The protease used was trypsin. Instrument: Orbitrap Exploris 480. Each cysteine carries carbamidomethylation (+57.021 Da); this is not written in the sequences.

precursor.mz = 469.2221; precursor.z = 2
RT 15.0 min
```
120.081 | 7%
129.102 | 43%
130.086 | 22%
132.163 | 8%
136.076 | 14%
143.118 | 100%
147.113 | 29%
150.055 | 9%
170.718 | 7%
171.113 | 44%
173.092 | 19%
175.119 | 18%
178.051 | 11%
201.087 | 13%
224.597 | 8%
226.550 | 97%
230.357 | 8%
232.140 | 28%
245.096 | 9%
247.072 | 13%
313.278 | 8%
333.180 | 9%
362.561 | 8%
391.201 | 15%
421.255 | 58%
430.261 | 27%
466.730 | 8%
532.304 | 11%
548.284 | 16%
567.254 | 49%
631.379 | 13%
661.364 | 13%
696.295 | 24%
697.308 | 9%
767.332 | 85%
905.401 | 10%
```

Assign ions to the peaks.
175.119: y1+ +R; 232.140: y2+ +G; 567.254: y5+ +GYD; 696.295: y6+ +E; 767.332: y7+ +A; 171.113: b2+ +AV; 143.118: a2+; 173.092: int(AE-CO); 201.087: int(AE); 136.076: Y immonium

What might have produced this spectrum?
AVAEGYDGR (prob. 99%)

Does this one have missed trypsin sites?
Missed sites: 0.

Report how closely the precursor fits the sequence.
Theory gives m/z 469.2223; the error is then -0.5 ppm.